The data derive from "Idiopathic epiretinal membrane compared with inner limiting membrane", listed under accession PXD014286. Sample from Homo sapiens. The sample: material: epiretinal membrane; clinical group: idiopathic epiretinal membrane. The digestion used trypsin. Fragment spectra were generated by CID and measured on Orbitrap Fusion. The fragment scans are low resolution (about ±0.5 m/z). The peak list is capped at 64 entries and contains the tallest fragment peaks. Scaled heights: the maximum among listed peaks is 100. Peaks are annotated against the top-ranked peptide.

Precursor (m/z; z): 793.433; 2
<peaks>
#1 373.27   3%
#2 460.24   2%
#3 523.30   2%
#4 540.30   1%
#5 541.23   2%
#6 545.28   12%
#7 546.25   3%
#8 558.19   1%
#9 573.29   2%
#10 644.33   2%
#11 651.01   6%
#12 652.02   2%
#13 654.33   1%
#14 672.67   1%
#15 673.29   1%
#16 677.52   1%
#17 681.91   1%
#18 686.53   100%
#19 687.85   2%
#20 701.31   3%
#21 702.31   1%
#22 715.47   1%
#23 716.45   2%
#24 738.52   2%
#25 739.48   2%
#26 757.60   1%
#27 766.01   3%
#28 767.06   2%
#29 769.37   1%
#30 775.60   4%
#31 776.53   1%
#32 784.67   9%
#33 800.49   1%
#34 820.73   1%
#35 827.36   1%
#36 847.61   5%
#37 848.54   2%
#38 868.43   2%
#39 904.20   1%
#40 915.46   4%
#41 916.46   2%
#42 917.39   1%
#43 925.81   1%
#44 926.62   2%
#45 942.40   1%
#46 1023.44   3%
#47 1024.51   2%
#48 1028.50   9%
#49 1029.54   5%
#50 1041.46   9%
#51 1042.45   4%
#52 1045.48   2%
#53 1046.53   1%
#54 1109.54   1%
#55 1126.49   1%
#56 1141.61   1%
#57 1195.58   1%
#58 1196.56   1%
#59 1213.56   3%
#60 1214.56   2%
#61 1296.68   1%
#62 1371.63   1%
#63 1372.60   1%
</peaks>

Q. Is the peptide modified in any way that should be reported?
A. No reportable modification.

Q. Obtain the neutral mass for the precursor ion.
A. By the relation M = (m/z − 1.00728) × 2, M is 1584.851 Da.

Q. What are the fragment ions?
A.
mz,ion
373.27,y3
460.24,y4
701.31,y6
915.46,y8
1028.50,y9
1213.56,b11
868.43,b8-NH3
784.67,parent-H2O++
702.31,y6 M+1
916.46,y8 M+1
1029.54,y9 M+1
1214.56,b11 M+1

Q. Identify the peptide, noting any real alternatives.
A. QTNTIIDVQISTPR (confidence 99%)

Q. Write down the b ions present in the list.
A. b11.

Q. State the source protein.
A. Vascular endothelial growth factor receptor 1 (FLT1, P17948), residues 225 to 238.

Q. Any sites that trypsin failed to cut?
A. It has none.